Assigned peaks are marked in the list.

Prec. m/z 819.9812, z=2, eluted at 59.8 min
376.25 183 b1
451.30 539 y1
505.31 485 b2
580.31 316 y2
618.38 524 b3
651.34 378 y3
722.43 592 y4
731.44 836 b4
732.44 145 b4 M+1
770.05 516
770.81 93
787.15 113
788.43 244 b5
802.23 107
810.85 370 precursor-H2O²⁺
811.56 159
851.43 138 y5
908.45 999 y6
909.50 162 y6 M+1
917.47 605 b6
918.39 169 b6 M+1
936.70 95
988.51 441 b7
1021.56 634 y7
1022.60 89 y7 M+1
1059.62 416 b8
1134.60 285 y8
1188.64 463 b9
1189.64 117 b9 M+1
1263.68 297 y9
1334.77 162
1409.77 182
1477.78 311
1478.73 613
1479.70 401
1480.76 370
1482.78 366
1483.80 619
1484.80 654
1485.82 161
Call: (+304.21)-AEILGEAAEK(+304.21) [99%]
Elemental formula: C60[13C]14H125N13[15N]4O23; Intensity explained: 66%; Bond coverage: 9 of 9; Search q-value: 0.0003; From protein: Chromodomain-helicase-DNA-binding protein 6 (CHD6, Q8TD26); Residues: 1241-1250; Species: Homo sapiens; Measured neutral mass: 1637.948 Da; Order not shown by the fragments: none

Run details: Sample source (organism): Homo sapiens. Recorded for this sample: strain: neuroblastoma cell line expressing inducible ALK-BirA*; material: cells; extract: streptavidin pull-down of biotinylated proteins. Protein digestion was performed with trypsin. How were the spectra acquired? On Orbitrap Fusion Lumos, using CID. Fragments were measured at unit resolution, so match them within 0.5 m/z.